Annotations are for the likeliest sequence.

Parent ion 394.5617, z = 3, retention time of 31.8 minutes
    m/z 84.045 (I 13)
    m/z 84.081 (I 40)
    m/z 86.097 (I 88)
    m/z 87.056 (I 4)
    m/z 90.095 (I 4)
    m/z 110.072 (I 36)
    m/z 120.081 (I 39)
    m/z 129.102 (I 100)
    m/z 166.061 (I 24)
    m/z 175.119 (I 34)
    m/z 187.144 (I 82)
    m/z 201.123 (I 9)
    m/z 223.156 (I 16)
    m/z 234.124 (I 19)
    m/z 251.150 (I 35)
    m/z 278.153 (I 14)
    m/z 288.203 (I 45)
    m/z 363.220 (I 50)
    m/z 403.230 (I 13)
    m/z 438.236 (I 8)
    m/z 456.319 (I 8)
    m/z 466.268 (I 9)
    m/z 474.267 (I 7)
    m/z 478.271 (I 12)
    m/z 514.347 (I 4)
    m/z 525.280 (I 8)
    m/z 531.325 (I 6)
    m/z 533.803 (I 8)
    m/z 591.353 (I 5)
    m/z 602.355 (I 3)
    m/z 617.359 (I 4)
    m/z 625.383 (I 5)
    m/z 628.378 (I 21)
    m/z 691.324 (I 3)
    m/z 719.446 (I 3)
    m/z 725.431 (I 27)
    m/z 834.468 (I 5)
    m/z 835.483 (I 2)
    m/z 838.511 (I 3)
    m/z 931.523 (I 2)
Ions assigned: [(278.153, "y2"), (478.271, "y4"), (591.353, "y5"), (719.446, "y6"), (834.468, "y7"), (931.523, "y8"), (466.268, "y8^2+"), (251.150, "b2"), (129.102, "y1-H2O"), (223.156, "a2"), (84.081, "Imm-K-NH3"), (86.097, "Imm-L/I"), (110.072, "Imm-H")]
Possible peptides: {"LHPDKISIMK": "very high, 99%"}
Elemental formula: C53H92N14O14S
Error: -0.5 ppm
Share of listed intensity explained: 45%
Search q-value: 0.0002
Protein: Ubiquitin carboxyl-terminal hydrolase 48 (Usp48, Q3V0C5)
Organism: Mus musculus
Residues whose order the peaks leave open: L1-H2, S7-I8, M9-K10

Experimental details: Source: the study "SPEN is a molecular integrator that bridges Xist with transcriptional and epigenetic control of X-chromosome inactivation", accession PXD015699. The sample was obtained from Mus musculus. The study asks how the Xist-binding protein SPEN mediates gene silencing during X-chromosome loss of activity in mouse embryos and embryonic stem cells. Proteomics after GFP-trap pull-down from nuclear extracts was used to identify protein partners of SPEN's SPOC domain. Conditions of this sample: material: nuclear extract; extract: GFP-trap immunoprecipitate. Enzyme used for proteolysis: trypsin. Fragment spectra were generated by HCD and measured on Q Exactive HF-X.